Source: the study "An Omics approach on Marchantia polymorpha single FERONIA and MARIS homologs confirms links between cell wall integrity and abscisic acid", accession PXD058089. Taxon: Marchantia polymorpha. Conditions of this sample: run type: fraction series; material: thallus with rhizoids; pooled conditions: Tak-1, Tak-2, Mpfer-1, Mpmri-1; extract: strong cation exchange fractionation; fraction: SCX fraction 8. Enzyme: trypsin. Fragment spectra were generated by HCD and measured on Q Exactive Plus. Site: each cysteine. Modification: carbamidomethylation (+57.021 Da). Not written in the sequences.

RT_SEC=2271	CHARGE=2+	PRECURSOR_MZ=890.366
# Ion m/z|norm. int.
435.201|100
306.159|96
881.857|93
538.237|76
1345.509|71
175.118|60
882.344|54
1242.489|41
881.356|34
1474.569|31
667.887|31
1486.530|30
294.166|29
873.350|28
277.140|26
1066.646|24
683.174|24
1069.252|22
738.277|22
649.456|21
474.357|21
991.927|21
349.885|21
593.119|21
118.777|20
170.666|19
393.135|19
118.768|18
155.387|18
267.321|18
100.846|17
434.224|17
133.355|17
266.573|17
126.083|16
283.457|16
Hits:
* HREDFSEEEADEMR (90%)
Chemical formula: C71H106N22O30S
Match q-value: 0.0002
Protein match: SUMO-activating enzyme subunit (AXG93_3384s1190, A0A176WH66)
Location: 537-550
Residues whose order the peaks leave open: H1-R2, E3-D4, F5-D11
Fragment annotation: {"y1": 175.118, "b2-NH3": 277.140, "b2": 294.166, "y2": 306.159, "y3": 435.201, "b4": 538.237, "precursor-H2O++": 881.356, "precursor-NH3++": 881.857, "y10": 1242.489, "b12": 1474.569}